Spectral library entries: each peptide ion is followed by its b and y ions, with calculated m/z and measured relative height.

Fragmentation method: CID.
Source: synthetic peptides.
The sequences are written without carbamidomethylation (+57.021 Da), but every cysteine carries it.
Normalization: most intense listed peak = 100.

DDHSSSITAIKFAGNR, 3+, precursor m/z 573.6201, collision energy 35
175.12 4 y1
184.56 2 b3^2
231.06 2 b2
282.65 1 y5^2
289.16 2 y2
315.11 1 b6^2
346.18 18 y3
368.12 6 b3
403.24 5 y7^2
417.22 18 y4
422.18 1 b8^2
438.76 4 y8^2
455.15 6 b4
457.70 2 b9^2
489.28 4 y9^2
514.24 5 b10^2
542.18 7 b5
545.82 7 y10^2
564.29 100 y5
589.34 3 y11^2
629.22 3 b6
632.85 23 y12^2
651.82 5 b12^2
676.37 69 y13^2
687.34 9 b13^2
692.38 28 y6
715.85 3 b14^2
742.30 4 b7
744.90 24 y14^2
772.87 5 b15^2
802.41 2 y15^2
805.47 5 y7
843.35 3 b8
876.51 3 y8
914.39 9 b9
977.55 1 y9
1027.47 12 b10
1155.56 1 b11

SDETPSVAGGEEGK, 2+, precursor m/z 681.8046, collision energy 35
203.07 3 b2
332.11 6 b3
333.18 4 y3
373.69 1 y8^2
433.16 30 b4
462.22 3 y4
465.73 6 y10^2
516.25 13 y11^2
519.24 7 y5
530.21 6 b5
576.26 21 y6
580.78 33 y12^2
617.24 16 b6
638.29 34 y13^2
647.30 36 y7
716.31 10 b7
746.37 4 y8
787.35 9 b8
833.40 7 y9
844.37 3 b9
901.39 3 b10
930.45 100 y10
1030.43 4 b11
1031.50 17 y11
1159.47 7 b12
1160.54 4 y12
1216.50 6 b13

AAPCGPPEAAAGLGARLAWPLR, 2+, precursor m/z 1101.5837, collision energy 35
385.26 14 y3
400.16 3 b4
457.19 5 b5
554.24 5 b6
571.34 18 y4
605.36 5 y11^2
640.88 3 y12^2
642.37 11 y5
651.29 3 b7
676.40 3 y13^2
711.92 62 y14^2
724.36 3 b16^2
755.46 26 y6
776.44 6 y15^2
780.33 9 b8
816.42 6 b18^2
824.97 6 y16^2
851.37 14 b9
873.49 36 y17^2
902.00 47 y18^2
909.46 8 b19^2
911.56 6 y7
922.41 14 b10
982.02 8 y19^2
982.59 9 y8
993.45 18 b11
1014.53 14 b21^2
1030.55 100 y20^2
1039.62 20 y9
1050.47 14 b12
1066.07 32 y21^2
1152.70 6 y10
1163.55 8 b13
1209.72 8 y11
1220.57 15 b14
1280.76 6 y12
1291.61 9 b15
1351.80 5 y13
1422.83 15 y14
1447.71 17 b16
1551.88 3 y15
1560.80 9 b17
1631.83 27 b18
1648.93 3 y16
1745.98 5 y17
1803.00 3 y18
1817.91 27 b19
1914.96 3 b20

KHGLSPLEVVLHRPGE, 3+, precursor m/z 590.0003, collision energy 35
298.15 10 y5^2
302.13 10 y3
354.69 14 y6^2
404.23 10 y7^2
431.74 5 b8^2
453.76 14 y8^2
458.24 24 y4
481.28 19 b9^2
518.28 10 y9^2
530.81 14 b10^2
574.82 10 y10^2
595.29 19 y5
623.35 5 y11^2
655.88 14 b12^2
708.38 29 y6
723.41 10 y13^2
733.44 14 b7
751.92 48 y14^2
807.45 10 y7
810.97 48 b15^2
820.45 100 y15^2
862.48 10 b8
961.55 5 b9

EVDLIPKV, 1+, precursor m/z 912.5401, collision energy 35
343.23 100 y3
344.15 17 b3
456.32 14 y4
457.23 35 b4
569.40 16 y5
570.31 32 b5
667.37 11 b6
684.43 8 y6
783.50 8 y7
795.46 54 b7

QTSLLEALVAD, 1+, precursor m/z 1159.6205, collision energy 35
617.31 2 y6
672.36 5 b6
730.40 2 y7
743.39 9 b7
856.48 35 b8
955.55 100 b9
1026.58 68 b10

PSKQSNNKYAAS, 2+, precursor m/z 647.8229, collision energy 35
313.19 4 b3
441.25 6 b4
524.26 15 b9^2
528.28 6 b5
539.28 6 y5
555.78 11 y10^2
559.78 42 b10^2
595.30 100 b11^2
599.30 10 y11^2
756.36 4 b7
767.37 1 y7
854.40 8 y8
884.46 10 b8
982.46 1 y9
1047.52 2 b9
1110.55 2 y10
1118.56 1 b10

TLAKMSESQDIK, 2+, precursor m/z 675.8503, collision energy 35
215.14 2 b2
260.20 40 y2
286.18 4 b3
316.68 1 b6^2
375.22 5 y3
403.70 1 y7^2
414.27 10 b4
469.22 3 y8^2
503.28 4 y4
533.27 2 y9^2
545.31 21 b5
546.26 9 b10^2
568.78 1 y10^2
590.31 37 y5
602.80 4 b11^2
625.33 3 y11^2
632.34 9 b6
719.36 13 y6
761.39 13 b7
806.39 57 y7
848.42 4 b8
937.43 53 y8
976.48 6 b9
1065.52 1 y9
1091.50 100 b10
1204.59 42 b11